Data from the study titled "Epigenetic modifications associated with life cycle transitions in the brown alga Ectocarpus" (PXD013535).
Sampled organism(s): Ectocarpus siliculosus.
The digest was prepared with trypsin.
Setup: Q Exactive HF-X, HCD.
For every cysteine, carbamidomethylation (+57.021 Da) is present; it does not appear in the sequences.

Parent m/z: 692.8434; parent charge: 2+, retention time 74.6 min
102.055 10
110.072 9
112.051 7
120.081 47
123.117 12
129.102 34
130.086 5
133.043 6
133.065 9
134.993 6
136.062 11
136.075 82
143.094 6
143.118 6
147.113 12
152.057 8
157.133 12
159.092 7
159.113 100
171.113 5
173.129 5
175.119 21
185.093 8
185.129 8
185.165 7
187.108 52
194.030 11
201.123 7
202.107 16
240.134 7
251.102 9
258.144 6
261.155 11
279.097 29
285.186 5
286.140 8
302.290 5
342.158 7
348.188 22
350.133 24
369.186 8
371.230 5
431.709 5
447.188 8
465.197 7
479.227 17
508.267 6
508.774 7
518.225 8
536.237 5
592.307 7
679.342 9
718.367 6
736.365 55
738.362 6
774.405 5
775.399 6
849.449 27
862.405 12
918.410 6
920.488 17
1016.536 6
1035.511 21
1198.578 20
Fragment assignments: 147.113: y1 +K; 261.155: y2 +N; 348.188: y3 +S; 479.227: y4 +M; 592.307: y5 +I; 679.342: y6 +S; 736.365: y7 +G; 849.449: y8 +L; 920.488: y9 +A; 1035.511: y10 +D; 1198.578: y11 +Y; 187.108: b2 +SV; 465.197: b4 +YD; 536.237: b5 +A; 129.102: y1-H2O; 130.086: y1-NH3; 447.188: b4-H2O; 518.225: b5-H2O; 159.113: a2; 143.118: internal-LG-CO; 157.133: internal-AL-CO; 171.113: internal-LG; 173.129: internal-SI-CO; 185.129: internal-AL; 201.123: internal-SI; 240.134: internal-LGS-H2O; 251.102: internal-YD-CO; 258.144: internal-LGS; 279.097: internal-YD; 350.133: internal-YDA; 371.230: internal-LGSI; 136.075: immonium Y
Sequence: SVYDALGSIMSNK (firm)
PTMs: none | Calculated mass: 1383.6704 Da | Error: +1.3 ppm | Backbone bonds with an ion: 11 of 12 | From protein: Serine hydroxymethyltransferase (SHMT2, D8LUA3) | Residues: 63-75 | Species: Ectocarpus siliculosus | Observed mass: 1383.672 Da | Residues whose order the peaks leave open: S1-V2